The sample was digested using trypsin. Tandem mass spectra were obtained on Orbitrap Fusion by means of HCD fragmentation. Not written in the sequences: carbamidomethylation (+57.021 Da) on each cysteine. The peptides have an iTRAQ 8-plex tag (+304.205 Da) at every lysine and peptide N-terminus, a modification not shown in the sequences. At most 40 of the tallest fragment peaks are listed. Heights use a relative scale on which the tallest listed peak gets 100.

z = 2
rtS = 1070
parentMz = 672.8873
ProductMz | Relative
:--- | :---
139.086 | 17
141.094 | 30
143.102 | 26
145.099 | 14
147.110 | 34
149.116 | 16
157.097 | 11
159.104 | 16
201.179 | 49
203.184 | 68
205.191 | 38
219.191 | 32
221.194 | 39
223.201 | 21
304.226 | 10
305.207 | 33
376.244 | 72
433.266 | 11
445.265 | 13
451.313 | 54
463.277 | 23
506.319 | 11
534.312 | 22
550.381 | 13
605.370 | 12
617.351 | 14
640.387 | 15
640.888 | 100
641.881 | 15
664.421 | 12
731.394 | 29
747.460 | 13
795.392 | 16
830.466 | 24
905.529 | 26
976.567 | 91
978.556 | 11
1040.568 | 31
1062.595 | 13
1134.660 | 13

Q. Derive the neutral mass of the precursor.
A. From (m/z − 1.00728) × 2 we get 1343.760 Da.

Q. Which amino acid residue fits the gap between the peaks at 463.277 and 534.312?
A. The residue matching the gap of 71.035 is alanine (A), residue mass 71.037.

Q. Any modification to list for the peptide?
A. Yes, specifically oxidation on M4.

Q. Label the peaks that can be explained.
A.
ion	m/z
p-CH4SO++	640.89
b1	376.24
y1	451.31
whole tag	305.21
b5-CH4SO	731.39
y6-CH4SO	905.53
b2	463.28
b3	534.31
b5	795.39
b4-CH4SO	617.35
y2	550.38
b2-H2O	445.27
y4-CH4SO	747.46
y3	664.42
a3	506.32

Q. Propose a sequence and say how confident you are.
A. {"ASAM(ox)NVK": 0.99}

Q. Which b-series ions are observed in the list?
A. b1, b2, b3 and b5.

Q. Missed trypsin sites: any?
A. None present.